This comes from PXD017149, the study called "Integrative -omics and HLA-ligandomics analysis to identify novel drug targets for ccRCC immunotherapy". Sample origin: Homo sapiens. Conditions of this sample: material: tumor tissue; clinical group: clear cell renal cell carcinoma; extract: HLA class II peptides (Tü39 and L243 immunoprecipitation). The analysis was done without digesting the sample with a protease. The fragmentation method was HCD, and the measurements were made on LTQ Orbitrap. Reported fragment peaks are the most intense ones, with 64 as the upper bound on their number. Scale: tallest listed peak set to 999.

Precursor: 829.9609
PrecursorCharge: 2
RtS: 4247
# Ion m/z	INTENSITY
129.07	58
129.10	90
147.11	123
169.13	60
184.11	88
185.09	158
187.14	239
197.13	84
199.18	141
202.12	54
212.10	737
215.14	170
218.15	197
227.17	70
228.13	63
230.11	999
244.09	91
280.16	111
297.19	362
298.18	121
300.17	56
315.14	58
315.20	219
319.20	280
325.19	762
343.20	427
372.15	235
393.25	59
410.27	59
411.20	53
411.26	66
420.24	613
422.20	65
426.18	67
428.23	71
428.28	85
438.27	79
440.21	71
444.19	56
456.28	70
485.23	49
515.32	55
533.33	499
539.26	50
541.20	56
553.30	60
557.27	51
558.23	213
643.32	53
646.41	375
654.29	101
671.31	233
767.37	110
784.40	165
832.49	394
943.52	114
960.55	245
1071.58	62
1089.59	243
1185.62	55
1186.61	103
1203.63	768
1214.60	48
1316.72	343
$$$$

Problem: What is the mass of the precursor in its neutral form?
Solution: A neutral mass of 1657.907 Da follows from (m/z − 1.00728) × 2.

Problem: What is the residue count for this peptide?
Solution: 15 residues in total.

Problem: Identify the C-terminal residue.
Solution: It is lysine (K).

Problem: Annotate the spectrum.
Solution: 230.11 b3, 1203.63 y10, 325.19 b4-H2O, 212.10 b3-H2O, 420.24 y4, 533.33 y5, 343.20 b4, 832.49 y7, 646.41 y6, 1316.72 y11, 319.20 y3, 960.55 y8, 1089.59 y9, 187.14 int. TL-CO, 372.15 int. NEQ, 315.20 a4, 558.23 int. NEQW, 218.15 y2, 215.14 int. TL, 199.18 int. LI-CO, 147.11 y1, 943.52 y8-NH3, 1186.61 y10-NH3, 244.09 int. NE, 129.10 y1-H2O, 428.28 a5, 197.13 int. TL-H2O, 438.27 b5-H2O, 428.23 int. QWL, 227.17 int. LI, 456.28 b5, 426.18 int. EQW-H2O, 228.13 int. IN, 1071.58 y9-H2O, 553.30 b6-NH3, 315.14 int. QW, 129.07 b2, 444.19 int. EQW, 300.17 int. WL, 1185.62 y10-H2O, 515.32 y5-H2O, 202.12 a3, 557.27 int. EQWL, 485.23 int. INEQ

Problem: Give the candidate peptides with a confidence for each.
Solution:
* GATLINEQWLLTTAK (almost certain, 99%)

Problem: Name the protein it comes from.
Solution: Haptoglobin (HP, P00738), residues 188 to 202 (shared; other genes: 1).

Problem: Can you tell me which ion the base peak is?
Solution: The ion observed at m/z 230.11 is b3. It represents the first 3 residues (GAT), charge 1+.

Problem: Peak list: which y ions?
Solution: y1, y2, y3, y4, y5, y6, y7, y8, y9, y10 and y11.

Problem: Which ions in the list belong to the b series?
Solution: b2, b3, b4 and b5.